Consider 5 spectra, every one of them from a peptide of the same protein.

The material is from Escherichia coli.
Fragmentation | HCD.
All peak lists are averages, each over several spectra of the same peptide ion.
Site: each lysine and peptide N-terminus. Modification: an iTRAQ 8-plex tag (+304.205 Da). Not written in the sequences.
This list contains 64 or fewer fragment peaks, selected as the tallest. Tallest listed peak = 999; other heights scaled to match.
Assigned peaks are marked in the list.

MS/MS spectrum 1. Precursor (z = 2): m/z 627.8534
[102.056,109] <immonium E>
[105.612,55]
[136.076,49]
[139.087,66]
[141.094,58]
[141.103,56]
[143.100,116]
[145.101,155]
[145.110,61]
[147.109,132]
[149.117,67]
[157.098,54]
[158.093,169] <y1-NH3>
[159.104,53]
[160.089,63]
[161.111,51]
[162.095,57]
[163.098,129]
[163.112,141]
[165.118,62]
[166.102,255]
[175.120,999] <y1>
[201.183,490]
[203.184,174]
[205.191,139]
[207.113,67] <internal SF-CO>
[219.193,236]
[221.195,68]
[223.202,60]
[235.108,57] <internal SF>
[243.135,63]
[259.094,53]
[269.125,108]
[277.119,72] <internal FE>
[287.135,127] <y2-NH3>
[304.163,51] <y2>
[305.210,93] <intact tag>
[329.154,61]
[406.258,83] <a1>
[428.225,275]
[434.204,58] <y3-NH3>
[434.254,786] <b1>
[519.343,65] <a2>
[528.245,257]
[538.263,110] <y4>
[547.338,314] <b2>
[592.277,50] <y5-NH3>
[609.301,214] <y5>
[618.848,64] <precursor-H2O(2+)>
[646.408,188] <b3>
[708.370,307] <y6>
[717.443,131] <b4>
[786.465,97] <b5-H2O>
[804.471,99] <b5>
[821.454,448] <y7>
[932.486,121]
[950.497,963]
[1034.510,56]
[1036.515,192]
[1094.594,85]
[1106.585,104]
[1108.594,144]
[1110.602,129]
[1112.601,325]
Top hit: EIVASFER (99%)

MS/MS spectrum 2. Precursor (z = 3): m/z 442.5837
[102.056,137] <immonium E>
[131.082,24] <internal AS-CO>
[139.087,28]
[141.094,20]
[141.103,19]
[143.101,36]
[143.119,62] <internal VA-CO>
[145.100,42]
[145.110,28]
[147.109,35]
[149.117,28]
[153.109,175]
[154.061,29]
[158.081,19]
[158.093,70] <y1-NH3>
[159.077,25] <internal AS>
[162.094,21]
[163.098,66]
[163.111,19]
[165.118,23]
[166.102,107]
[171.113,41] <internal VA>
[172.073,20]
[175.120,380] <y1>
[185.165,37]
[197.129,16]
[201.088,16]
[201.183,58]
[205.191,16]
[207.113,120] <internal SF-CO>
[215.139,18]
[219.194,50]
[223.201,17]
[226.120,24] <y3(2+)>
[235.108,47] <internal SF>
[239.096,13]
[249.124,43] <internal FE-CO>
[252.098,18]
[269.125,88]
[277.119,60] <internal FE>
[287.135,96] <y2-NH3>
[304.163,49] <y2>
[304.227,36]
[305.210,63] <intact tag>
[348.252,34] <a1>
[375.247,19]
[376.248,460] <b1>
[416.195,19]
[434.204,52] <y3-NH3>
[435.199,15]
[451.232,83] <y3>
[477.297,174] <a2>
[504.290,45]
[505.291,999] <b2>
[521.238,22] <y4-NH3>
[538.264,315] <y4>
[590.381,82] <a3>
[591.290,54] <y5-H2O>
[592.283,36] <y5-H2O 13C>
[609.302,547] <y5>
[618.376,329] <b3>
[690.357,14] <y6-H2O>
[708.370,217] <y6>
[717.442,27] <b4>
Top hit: AEIVASFER (99%)

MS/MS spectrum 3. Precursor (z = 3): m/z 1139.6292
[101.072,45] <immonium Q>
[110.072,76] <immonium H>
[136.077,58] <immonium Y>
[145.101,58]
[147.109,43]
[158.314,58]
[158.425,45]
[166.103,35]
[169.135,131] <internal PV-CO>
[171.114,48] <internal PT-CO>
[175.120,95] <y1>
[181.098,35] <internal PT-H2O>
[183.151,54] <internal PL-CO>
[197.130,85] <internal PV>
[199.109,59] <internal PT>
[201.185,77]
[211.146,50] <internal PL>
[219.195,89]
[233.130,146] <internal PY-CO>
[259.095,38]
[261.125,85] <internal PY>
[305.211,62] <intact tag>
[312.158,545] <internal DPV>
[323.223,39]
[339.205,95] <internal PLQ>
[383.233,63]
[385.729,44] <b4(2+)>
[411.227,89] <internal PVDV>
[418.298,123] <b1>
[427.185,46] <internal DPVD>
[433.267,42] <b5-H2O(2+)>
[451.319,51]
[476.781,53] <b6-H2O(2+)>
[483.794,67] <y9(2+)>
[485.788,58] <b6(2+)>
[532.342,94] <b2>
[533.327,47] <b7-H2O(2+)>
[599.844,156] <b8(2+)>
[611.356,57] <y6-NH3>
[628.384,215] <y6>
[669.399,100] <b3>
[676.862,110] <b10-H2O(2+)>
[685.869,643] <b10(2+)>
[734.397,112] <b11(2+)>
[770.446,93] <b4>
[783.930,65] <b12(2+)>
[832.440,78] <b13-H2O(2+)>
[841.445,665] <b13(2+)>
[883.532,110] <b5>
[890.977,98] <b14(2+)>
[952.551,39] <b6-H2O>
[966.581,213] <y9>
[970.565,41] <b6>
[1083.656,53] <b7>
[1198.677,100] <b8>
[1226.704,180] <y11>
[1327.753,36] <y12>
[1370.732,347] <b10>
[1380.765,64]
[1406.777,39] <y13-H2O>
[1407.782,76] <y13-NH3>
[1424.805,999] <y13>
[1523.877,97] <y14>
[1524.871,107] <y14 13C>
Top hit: INHTLSLDGDPVDVLVPTPYPLQPGSVIR (99%)

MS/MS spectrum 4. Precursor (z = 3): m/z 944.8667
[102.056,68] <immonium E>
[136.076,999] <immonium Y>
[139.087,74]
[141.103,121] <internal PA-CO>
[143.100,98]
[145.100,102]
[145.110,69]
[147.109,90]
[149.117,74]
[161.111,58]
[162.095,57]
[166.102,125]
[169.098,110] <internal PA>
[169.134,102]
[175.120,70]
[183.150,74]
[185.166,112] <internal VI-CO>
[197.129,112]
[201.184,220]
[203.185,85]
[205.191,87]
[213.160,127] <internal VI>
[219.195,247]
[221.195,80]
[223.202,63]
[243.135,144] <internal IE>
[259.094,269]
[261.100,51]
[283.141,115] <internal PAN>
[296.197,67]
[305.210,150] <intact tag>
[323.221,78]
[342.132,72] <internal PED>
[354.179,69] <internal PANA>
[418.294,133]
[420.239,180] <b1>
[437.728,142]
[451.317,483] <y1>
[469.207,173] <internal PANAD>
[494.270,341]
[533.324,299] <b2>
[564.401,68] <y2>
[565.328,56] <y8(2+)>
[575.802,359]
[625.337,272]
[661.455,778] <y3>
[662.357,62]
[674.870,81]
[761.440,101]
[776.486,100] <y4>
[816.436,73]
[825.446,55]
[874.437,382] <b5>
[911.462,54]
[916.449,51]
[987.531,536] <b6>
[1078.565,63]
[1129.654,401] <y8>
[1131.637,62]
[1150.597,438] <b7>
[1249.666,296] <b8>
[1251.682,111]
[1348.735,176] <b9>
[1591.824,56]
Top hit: DLPEDIYVVIEIPANADPIK (99%)

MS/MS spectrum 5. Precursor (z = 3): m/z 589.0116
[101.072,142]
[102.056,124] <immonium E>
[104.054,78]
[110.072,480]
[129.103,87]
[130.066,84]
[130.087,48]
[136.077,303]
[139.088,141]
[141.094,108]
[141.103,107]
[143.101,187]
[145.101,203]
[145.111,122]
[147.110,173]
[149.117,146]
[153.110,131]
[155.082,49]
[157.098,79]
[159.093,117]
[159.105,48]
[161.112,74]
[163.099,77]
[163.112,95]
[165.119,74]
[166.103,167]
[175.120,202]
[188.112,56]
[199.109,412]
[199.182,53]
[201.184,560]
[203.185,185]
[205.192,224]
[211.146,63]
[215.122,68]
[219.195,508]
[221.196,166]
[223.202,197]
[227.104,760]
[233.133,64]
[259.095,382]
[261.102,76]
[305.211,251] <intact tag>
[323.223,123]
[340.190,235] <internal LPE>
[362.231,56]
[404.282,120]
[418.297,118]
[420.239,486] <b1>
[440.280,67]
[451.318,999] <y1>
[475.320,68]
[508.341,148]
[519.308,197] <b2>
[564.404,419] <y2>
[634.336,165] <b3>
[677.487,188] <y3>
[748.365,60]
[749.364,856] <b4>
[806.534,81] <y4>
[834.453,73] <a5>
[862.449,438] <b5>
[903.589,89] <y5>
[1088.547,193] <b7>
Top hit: DVN[Deamidated]DLPELLK (99%)

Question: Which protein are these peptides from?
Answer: Inorganic pyrophosphatase (ppa, P0A7A9).

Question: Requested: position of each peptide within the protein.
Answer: DLPEDIYVVIEIPANADPIK (11-30), INHTLSLDGDPVDVLVPTPYPLQPGSVIR (59-87), DVNDLPELLK (123-132), AEIVASFER (164-172), EIVASFER (165-172).

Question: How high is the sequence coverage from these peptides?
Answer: They cover 39% of the protein, 68 of its 176 residues.